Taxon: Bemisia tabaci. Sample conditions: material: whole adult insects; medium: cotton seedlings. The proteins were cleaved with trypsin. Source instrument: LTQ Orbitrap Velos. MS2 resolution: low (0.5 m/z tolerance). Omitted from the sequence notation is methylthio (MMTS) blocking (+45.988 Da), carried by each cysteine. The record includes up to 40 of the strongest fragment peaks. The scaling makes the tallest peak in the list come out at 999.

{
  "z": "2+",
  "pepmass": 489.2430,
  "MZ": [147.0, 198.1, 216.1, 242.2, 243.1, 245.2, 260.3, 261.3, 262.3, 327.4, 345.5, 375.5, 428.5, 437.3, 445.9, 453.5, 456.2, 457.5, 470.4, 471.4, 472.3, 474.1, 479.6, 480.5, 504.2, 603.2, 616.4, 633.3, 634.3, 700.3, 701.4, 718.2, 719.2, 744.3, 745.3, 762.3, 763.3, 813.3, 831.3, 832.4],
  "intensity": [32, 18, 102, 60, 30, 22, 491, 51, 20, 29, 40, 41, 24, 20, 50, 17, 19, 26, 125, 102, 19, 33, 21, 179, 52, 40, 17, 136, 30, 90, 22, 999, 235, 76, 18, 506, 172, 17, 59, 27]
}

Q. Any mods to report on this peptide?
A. No.

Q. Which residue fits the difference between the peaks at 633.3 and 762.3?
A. Delta = 129.0; match: glutamate (E) (residue mass 129.0).

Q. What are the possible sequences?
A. SKEEEDLK, 99%

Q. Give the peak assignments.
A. 718.2 is b6; 762.3 is y6; 260.3 is y2; 719.2 is b6+i; 480.5 is prec-18^2; 763.3 is y6+i; 633.3 is y5; 216.1 is b2; 700.3 is b6-18; 744.3 is y6-18; 242.2 is y2-18; 831.3 is b7; 504.2 is y4; 445.9 is y7^2; 603.2 is b5; 474.1 is b4; 147.0 is y1; 634.3 is y5+i; 832.4 is b7+i; 456.2 is b4-18; 198.1 is b2-18; 813.3 is b7-18